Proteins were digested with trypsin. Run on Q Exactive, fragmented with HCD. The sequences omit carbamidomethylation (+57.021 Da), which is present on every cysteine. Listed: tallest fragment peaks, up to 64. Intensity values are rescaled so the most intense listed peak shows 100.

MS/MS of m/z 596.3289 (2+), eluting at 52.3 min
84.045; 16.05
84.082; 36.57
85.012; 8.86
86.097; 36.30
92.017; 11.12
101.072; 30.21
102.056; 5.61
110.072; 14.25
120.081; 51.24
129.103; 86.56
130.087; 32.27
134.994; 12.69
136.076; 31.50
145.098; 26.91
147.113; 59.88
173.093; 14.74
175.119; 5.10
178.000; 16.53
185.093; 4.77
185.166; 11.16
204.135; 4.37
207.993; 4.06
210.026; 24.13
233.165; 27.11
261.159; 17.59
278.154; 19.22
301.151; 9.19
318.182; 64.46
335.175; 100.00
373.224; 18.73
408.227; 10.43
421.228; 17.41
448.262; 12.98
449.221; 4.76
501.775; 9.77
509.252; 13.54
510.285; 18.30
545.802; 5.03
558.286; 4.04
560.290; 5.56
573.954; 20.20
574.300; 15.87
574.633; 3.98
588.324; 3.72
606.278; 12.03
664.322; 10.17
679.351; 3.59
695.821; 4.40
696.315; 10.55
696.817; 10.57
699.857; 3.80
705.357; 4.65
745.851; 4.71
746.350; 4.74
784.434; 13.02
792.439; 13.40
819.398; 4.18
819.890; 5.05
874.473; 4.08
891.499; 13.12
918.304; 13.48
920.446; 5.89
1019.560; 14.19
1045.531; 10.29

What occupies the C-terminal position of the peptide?
Lysine [K].

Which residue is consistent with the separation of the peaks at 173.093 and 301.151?
The gap equals 128.058 and corresponds to glutamine (Q), which has a residue mass of 128.059.

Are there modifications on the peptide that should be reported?
None.

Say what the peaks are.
{"y1": 147.11, "y2": 261.16, "y3": 408.23, "y5": 679.35, "y6": 792.44, "y7": 891.50, "y8": 1019.56, "y8 2+": 510.29, "y9 2+": 545.80, "b2": 173.09, "b3": 301.15, "b7": 784.43, "b9": 1045.53, "y1-H2O": 129.10, "y1-NH3": 130.09, "y7-NH3": 874.47, "y8-NH3 2+": 501.78, "a2": 145.10, "imm Q-NH3": 84.05, "imm K-NH3": 84.08, "imm L/I": 86.10, "imm Q": 101.07, "imm F": 120.08}

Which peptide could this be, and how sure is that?
TAQVIRDFNK (99%)

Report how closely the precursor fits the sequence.
Error +2.1 ppm vs. calculated m/z 596.3277.

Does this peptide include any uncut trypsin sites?
1, after R6.